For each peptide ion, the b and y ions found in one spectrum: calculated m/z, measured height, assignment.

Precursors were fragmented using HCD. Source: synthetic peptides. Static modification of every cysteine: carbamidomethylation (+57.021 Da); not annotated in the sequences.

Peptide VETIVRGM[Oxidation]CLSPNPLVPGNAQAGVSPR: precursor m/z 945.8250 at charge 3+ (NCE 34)
175.119	2	y1
229.118	4	b2
272.172	4	y2
330.166	3	b3
359.204	4	y3
443.250	1	b4
458.272	1	y4
515.294	4	y5
527.275	14	y11^2+
531.757	1	b9^2+
576.810	1	y12^2+
586.331	5	y6
588.299	1	b10^2+
631.815	2	b11^2+
680.342	1	b12^2+
698.420	2	b6
714.389	5	y7
737.363	3	b13^2+
785.426	4	y8
785.889	3	b14^2+
899.469	2	y9
902.476	2	b8
956.491	6	y10
1053.544	100	y11
1062.507	2	b9
1147.578	2	y22^2+
1152.612	10	y12
1175.591	5	b10
1262.623	15	b11
1265.696	1	y13
1362.749	6	y14
1473.719	8	b13
1573.844	2	y16
1782.924	1	b16

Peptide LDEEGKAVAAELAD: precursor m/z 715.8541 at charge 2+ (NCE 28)
134.045	11	y1
205.082	56	y2
229.118	22	b2
318.166	21	y3
358.161	10	b3
421.716	1	b8^2+
447.209	8	y4
457.235	7	b9^2+
487.203	10	b4
492.753	19	b10^2+
518.246	4	y5
544.225	3	b5
557.275	100	b11^2+
589.283	5	y6
601.799	1	y12^2+
613.817	22	b12^2+
649.335	4	b13^2+
672.320	8	b6
688.351	1	y7
743.357	11	b7
759.388	1	y8
842.425	27	b8
887.483	1	y9
913.463	18	b9
944.505	5	y10
984.500	23	b10
1073.547	2	y11
1113.542	95	b11
1202.590	3	y12
1226.626	17	b12
1317.617	1	y13

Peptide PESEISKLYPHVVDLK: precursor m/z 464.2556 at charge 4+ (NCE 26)
147.113	9	y1
227.103	4	b2
260.197	51	y2
287.184	1	y5^2+
314.135	1	b3
375.224	1	y3
404.240	5	y7^2+
427.887	16	b11^3+
433.587	2	y11^3+
442.740	2	b8^2+
443.177	5	b4
460.910	8	b12^3+
471.282	3	y12^3+
474.292	7	y4
485.771	1	y8^2+
493.933	2	b13^3+
514.296	1	y13^3+
524.271	3	b9^2+
532.275	100	b14^3+
542.313	3	y9^2+
543.307	9	y14^3+
556.261	4	b5
572.798	3	b10^2+
573.361	7	y5
586.321	7	y15^3+
606.361	2	y10^2+
641.327	6	b11^2+
643.293	1	b6
649.877	3	y11^2+
740.396	2	b13^2+
770.940	1	y13^2+
771.388	1	b7
797.909	3	b14^2+
807.472	2	y7

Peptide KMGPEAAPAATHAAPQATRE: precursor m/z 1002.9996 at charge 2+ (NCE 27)
304.162	6	y2
476.246	8	y4
543.260	12	b5
614.297	28	b6
660.836	20	y13^2+
685.334	93	b7
701.351	70	b15^2+
701.358	70	y6
772.395	29	y7
843.432	22	y8
844.921	31	y17^2+
853.424	6	b9
873.432	100	y18^2+
924.461	11	b10
929.473	15	b19^2+
938.952	61	y19^2+
980.491	21	y9
1025.508	8	b11
1081.538	15	y10
1152.576	12	y11
1162.567	9	b12
1233.604	10	b13
1304.642	18	b14
1320.666	93	y13
1391.703	16	y14

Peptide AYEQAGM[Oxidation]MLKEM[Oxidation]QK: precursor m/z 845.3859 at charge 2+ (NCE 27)
147.113	16	y1
235.108	50	b2
275.171	29	y2
364.150	39	b3
422.207	15	y3
492.209	44	b4
551.249	36	y4
563.246	43	b5
564.267	13	y9^2+
599.785	16	y10^2+
620.267	10	b6
663.814	66	y11^2+
679.344	34	y5
728.336	100	y12^2+
809.867	19	y13^2+
923.469	38	y7
1011.427	16	b9
1070.504	15	y8
1127.526	98	y9
1198.563	64	y10
1326.621	11	y11
1543.659	11	b13

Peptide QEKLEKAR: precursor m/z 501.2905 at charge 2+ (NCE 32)
175.119	64	y1
246.156	12	y2
258.108	10	b2
372.740	43	y6^2+
374.251	45	y3
437.261	69	y7^2+
503.294	99	y4
616.378	100	y5
744.473	95	y6

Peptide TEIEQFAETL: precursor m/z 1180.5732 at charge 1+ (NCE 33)
132.102	4	y1
231.098	100	b2
233.150	9	y2
344.182	59	b3
473.224	43	b4
601.283	22	b5
748.351	20	b6
819.388	8	b7

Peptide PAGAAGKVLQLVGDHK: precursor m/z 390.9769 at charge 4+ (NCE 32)
142.589	1	y2^2+
147.113	13	y1
169.097	21	b2
200.103	5	y3^2+
226.119	16	b3
228.614	3	y4^2+
277.158	4	b7^2+
278.148	8	y5^2+
284.172	65	y2
297.156	27	b4
326.692	18	b8^2+
368.193	16	b5
383.235	31	b9^2+
399.199	7	y3
425.214	9	b6
447.264	17	b10^2+
456.220	100	y4
503.806	4	b11^2+
553.309	12	b7
555.289	52	y5
597.354	7	y11^2+
632.872	2	y12^2+
652.378	9	b8
668.373	20	y6
696.902	2	y14^2+
765.462	7	b9
893.520	8	b10

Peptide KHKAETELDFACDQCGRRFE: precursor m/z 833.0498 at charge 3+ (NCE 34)
148.060	13	y1
226.119	9	y3^2+
266.161	64	b2
394.256	4	b3
451.230	11	y3
476.725	53	y7^2+
534.238	8	y8^2+
723.306	100	y11^2+
780.820	9	y12^2+
837.362	18	y13^2+
901.883	5	y14^2+
952.407	41	y15^2+
1016.928	19	y16^2+
1052.447	94	y17^2+
1116.494	56	y18^2+
1185.024	7	y19^2+